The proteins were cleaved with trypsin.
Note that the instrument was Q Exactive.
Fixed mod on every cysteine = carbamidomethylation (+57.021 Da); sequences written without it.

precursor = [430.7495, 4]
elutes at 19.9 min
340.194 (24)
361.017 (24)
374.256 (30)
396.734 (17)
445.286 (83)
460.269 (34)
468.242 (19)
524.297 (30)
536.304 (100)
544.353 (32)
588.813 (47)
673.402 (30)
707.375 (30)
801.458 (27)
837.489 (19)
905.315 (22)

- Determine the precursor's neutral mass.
  Computed: 1718.969 Da. Method: (m/z − 1.00728) × 4.

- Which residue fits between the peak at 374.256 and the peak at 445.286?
  The gap amounts to 71.030; the matching residue is alanine (A) at residue mass 71.037.

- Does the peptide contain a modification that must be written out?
  No reportable modification.

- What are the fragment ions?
    374.26 y3
  445.29 y4
  544.35 y5
  673.40 y6
  801.46 y7
  536.30 y14+++
  707.38 b6
  460.27 b8++
  524.30 b9++
  588.81 b10++

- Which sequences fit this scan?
  LGWRHGLVQEVAKAR (firm, 99%)

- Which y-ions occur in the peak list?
  y3, y4, y5, y6, y7 and y14.

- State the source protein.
  Delta-aminolevulinic acid dehydratase 1, chloroplastic (HEMB1, Q9SFH9), residues 155 to 169 (other genes whose proteins hold it: 1).